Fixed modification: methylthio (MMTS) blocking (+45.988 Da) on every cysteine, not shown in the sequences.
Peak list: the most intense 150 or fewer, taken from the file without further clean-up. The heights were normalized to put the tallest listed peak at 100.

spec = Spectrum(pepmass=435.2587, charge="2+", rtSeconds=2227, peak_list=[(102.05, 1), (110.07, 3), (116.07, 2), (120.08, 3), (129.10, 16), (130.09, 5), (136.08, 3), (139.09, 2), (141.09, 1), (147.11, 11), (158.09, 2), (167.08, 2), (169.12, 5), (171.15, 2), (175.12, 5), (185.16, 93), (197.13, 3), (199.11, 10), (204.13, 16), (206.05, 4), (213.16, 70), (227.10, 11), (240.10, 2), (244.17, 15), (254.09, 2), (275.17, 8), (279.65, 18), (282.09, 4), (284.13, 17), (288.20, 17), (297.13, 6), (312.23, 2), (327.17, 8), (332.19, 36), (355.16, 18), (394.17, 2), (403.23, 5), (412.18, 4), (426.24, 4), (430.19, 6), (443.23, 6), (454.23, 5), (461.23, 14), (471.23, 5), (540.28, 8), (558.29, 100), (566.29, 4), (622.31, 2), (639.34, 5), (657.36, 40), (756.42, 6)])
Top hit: IVVPEGAGK (firm, 99%)
Molecular formula: C39H68N10O12 | Calculated mass: 868.5018 Da | Precursor error: +1.2 ppm | Matched intensity: 63% | Cleavages seen: 8 of 8
Peak labels: 130.09 is y1-NH3, 147.11 is y1, 185.16 is a2, 197.13 is int(VP), 204.13 is y2, 227.10 is int(PE), 275.17 is y3, 279.65 is y6^2, 284.13 is int(PEG), 312.23 is b3, 332.19 is y4, 412.18 is int(PEGAG), 443.23 is y5-H2O, 461.23 is y5, 540.28 is y6-H2O, 558.29 is y6, 639.34 is y7-H2O, 657.36 is y7, 756.42 is y8

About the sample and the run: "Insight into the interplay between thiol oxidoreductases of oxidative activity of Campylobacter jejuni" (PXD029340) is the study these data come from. The material is from Campylobacter jejuni subsp. jejuni 81116. Recorded for this sample: strain: 81116; genome: CP000814; material: cells; extract: periplasmic proteins (osmotic shock, TCA precipitation); medium: BHI with 5% fetal bovine serum; time: 16-18 h; setting: microaerobic, 37 °C. The proteins were cleaved with trypsin. Source instrument: Q Exactive.